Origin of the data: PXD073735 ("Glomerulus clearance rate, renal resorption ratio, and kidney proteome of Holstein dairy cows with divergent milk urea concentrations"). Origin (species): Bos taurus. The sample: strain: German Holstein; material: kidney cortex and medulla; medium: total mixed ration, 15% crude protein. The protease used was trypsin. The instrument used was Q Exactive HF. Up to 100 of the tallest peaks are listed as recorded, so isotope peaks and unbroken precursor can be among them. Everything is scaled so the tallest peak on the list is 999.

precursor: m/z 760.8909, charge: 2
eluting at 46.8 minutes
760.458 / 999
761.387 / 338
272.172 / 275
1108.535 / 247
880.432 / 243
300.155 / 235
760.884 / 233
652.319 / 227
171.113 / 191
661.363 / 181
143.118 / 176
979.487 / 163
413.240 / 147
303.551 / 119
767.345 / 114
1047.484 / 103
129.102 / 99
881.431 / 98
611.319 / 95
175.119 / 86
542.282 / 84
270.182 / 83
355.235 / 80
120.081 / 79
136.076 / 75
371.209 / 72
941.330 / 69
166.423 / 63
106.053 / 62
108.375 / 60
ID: AVELEVLDNHEPR
Probability correct: 99%
Modifications: none
Chemical formula: C65H105N19O23
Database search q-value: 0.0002
Protein's organism: Bos taurus
Peptide ends: one end was not made by the enzyme
Order not shown by the fragments: A1-V2, N9-E11
Ion assignments: a2+ = 143.12; b2+ = 171.11; y1+ = 175.12; y2+ = 272.17; b3+ = 300.16; b4+ = 413.24; b5+ = 542.28; y10++ = 611.32; y5+ = 652.32; precursor++ = 760.88; precursor++ 13C = 761.39; y6+ = 767.35; y7+ = 880.43; y7+ 13C = 881.43; y8+ = 979.49; y9+ = 1108.54